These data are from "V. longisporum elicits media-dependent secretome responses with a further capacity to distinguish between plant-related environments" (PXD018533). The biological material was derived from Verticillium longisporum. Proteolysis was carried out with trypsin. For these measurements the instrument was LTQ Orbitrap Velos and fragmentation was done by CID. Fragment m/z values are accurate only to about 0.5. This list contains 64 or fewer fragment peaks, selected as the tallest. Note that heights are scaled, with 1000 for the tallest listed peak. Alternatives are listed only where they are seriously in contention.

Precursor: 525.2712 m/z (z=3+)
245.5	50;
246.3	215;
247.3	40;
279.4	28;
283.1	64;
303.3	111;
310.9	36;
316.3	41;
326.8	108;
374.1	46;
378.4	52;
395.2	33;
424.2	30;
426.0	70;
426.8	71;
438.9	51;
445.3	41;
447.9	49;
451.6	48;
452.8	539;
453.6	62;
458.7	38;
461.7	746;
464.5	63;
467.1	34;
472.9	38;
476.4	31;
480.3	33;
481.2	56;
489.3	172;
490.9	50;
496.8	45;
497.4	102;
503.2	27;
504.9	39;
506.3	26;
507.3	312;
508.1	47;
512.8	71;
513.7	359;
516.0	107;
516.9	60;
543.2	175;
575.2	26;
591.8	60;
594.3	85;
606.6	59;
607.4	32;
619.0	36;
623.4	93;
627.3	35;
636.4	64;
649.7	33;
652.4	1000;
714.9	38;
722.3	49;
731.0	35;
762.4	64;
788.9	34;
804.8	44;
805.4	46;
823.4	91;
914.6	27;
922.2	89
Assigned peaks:
| m/z | ion |
|---|---|
| 246.3 | y2 +AR |
| 303.3 | y3 +G |
| 489.3 | y5 +DA |
| 652.4 | y6 +Y |
| 326.8 | y6^2 |
| 426.8 | y8^2 +TV |
| 490.9 | y9^2 +Q |
| 481.2 | b4 |
| 594.3 | b5 +L |
| 823.4 | b7 +QT |
| 461.7 | b8^2 +V |
| 543.2 | b9^2 +Y |
| 623.4 | y12-H2O^2 |
| 452.8 | b8-H2O^2 |
| 283.1 | a2 |
Likeliest peptide: YFGLLQTVYDAGAR (confident, 99%)
Chemical formula: C73H108N18O21 | Explained intensity: 55% | Backbone bonds with an ion: 8 of 13 | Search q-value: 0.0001 | Order not shown by the fragments: Y1-L4, D10-A11, A13-R14